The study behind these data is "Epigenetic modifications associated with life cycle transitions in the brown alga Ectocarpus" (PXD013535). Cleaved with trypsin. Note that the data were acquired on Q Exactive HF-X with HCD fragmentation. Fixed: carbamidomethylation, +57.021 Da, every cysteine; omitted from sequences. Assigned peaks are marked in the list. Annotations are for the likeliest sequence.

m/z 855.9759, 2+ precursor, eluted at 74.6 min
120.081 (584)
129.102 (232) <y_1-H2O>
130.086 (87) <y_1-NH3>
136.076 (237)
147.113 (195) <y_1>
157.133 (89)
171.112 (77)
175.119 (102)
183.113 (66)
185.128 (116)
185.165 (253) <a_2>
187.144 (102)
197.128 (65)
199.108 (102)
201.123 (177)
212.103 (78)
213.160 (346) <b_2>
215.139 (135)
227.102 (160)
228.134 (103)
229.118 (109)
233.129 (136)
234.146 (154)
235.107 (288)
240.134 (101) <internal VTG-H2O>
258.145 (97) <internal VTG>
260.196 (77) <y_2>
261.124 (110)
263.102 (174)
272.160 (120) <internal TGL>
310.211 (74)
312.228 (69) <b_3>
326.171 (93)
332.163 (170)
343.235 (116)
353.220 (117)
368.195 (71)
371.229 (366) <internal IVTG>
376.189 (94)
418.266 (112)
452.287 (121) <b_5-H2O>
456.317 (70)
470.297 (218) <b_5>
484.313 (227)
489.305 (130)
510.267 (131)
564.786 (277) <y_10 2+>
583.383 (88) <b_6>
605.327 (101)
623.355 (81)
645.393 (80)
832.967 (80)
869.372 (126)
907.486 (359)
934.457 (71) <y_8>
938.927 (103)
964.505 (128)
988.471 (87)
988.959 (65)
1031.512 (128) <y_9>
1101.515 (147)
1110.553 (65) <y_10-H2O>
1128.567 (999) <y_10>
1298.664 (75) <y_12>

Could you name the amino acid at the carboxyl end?
Lysine (K)

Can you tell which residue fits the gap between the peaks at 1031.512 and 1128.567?
For a gap of 97.055, the match is proline (P), with residue mass 97.053.

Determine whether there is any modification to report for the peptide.
None to report.

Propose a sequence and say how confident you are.
1. VIVTGLPPSASWQDLK, probability 99%

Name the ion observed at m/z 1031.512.
Peak m/z 1031.512 -> y_9: the last 9 residues (PSASWQDLK), charge 1+.